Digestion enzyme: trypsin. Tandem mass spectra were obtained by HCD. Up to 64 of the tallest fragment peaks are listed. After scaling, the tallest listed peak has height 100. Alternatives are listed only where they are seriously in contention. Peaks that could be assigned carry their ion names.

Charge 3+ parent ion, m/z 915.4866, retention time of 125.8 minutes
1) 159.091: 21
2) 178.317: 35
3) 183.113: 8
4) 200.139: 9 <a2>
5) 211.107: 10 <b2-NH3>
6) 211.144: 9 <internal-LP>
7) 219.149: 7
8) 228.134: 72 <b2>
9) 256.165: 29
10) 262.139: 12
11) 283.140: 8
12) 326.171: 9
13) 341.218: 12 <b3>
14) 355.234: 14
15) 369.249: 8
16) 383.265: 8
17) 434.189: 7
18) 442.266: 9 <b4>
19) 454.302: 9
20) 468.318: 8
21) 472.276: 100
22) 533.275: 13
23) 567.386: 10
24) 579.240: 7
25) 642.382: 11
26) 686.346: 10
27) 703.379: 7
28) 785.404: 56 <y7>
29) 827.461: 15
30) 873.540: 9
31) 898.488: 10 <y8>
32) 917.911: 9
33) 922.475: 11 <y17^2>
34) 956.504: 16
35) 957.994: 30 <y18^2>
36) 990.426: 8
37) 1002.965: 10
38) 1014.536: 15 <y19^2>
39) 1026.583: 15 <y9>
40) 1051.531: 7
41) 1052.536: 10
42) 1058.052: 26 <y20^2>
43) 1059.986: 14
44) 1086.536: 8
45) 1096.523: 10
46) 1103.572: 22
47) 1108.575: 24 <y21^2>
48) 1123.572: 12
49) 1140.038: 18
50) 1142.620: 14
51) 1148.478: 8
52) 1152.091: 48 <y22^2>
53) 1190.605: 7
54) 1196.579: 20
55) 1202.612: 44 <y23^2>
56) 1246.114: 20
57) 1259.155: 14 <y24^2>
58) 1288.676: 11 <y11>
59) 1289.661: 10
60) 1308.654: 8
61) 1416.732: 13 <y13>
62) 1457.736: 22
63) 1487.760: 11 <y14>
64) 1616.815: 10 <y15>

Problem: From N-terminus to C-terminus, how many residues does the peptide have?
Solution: 26 residues.

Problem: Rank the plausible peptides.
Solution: LNLTSTSLANLEAGAFDKLPGHTFAR [high]

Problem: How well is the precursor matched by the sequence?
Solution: Against the calculated m/z of 915.4837, the error is +3.1 ppm.

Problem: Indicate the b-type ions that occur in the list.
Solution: b2, b3 and b4.

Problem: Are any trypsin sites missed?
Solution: Missed cleavages: 1; C-terminal to K18.

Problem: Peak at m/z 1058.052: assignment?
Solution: It is y20^2 at m/z 1058.052: the last 20 residues (SLANLEAGAFDKLPGHTFAR), charge 2+.